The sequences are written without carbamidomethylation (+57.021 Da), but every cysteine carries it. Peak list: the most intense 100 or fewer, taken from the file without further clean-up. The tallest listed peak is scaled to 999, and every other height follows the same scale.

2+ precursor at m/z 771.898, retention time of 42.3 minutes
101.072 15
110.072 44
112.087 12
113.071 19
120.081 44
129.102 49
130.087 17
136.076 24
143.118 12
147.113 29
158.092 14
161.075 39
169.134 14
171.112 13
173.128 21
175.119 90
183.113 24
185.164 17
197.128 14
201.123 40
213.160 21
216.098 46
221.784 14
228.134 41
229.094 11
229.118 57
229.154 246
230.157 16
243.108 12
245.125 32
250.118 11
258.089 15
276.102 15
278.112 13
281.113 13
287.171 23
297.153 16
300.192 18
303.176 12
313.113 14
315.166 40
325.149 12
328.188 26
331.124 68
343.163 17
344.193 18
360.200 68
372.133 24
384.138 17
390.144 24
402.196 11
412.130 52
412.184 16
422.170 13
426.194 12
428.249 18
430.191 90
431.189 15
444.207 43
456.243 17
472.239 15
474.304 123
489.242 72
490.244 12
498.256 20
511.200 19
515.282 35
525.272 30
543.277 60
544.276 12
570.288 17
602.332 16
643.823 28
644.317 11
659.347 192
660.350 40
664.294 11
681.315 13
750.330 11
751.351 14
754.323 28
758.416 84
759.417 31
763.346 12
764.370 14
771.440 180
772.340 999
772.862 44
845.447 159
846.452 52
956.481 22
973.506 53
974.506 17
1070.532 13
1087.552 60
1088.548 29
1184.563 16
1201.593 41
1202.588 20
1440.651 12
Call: LDLNNQSVGIEGGAR
Confidence: 99%
PTMs: none
Molecular formula: C63H107N21O24
Monoisotopic mass: 1541.7798 Da
Intensity explained: 31%
Taxon: Homo sapiens
Stretches of unproven order: L1-D2, G13-A14
Peaks accounted for: Q immonium at 101.072, R-NH3 immonium at 112.087, y1-NH3 at 158.092, y1 at 175.119, a2 at 201.123, b2 at 229.118, internal QSV-H2O at 297.153, y3 at 303.176, internal QSV at 315.166, internal DLN at 343.163, y4 at 360.200, a4 at 428.249, b4 at 456.243, y5 at 489.242, y5 iso1 at 490.244, b5 at 570.288, y6 at 602.332, y7 at 659.347, y7 iso1 at 660.350, b6-NH3 at 681.315, y8 at 758.416, y8 iso1 at 759.417, y9 at 845.447, y9 iso1 at 846.452, y10-NH3 at 956.481, y10 at 973.506, y10 iso1 at 974.506, y11-NH3 at 1070.532, y11 at 1087.552, y11 iso1 at 1088.548, y12-NH3 at 1184.563, y12 at 1201.593, y12 iso1 at 1202.588

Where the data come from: Sample species: Homo sapiens. Tandem mass spectra were obtained by HCD.